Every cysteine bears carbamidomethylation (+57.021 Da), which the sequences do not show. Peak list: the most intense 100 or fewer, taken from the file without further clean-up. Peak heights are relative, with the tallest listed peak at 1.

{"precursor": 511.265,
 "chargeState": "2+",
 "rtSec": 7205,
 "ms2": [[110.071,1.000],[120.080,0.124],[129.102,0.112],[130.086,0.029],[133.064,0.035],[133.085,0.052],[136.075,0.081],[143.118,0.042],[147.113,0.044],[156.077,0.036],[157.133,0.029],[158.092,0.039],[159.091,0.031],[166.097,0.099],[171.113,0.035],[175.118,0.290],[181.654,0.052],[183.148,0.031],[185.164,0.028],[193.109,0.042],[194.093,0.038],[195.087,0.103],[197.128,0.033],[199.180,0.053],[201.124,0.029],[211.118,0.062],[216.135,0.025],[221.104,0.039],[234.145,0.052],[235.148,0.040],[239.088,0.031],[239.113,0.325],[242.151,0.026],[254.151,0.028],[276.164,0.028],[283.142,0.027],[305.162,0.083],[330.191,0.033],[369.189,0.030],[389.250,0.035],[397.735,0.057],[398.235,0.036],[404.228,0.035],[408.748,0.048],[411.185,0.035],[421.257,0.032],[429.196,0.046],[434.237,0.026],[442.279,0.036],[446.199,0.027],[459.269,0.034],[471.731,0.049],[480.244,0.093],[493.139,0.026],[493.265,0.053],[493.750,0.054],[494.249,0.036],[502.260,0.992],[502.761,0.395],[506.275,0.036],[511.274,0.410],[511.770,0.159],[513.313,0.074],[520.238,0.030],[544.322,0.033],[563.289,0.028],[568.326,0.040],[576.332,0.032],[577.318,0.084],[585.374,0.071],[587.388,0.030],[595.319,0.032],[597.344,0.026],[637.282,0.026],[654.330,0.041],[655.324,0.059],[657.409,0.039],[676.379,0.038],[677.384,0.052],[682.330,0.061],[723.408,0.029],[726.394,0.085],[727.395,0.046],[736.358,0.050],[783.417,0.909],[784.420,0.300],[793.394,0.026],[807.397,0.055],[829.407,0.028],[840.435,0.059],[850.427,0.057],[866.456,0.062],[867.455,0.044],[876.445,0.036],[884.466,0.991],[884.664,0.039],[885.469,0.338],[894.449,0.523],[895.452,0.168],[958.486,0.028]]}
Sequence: HTGGTFVFR
Estimated confidence: 99%
Modified residues: none
Bonds covered: 6 of 8
From protein: Glutamate--tRNA ligase (gltX, P9WFV9)
Protein's organism: Mycobacterium tuberculosis
Peak labels: 110.071 [imm(H)], 120.080 [imm(F)], 158.092 [y1-NH3], 175.118 [y1], 211.118 [a2], 221.104 [b2-H2O], 239.113 [b2], 305.162 [y2-NH3], 404.228 [y3-NH3], 421.257 [y3], 502.260 [precursor-H2O^2], 502.761 [precursor-H2O^2 isotope], 568.326 [y4], 682.330 [b7-H2O], 726.394 [y6], 727.395 [y6 isotope], 783.417 [y7], 784.420 [y7 isotope], 829.407 [b8-H2O], 866.456 [y8-H2O], 867.455 [y8-H2O isotope], 884.466 [y8], 885.469 [y8 isotope]

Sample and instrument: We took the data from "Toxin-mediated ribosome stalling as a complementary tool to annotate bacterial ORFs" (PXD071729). The specimen is from Mycobacterium tuberculosis H37Rv. Protein cleavage by trypsin. MS instrument: Orbitrap Eclipse.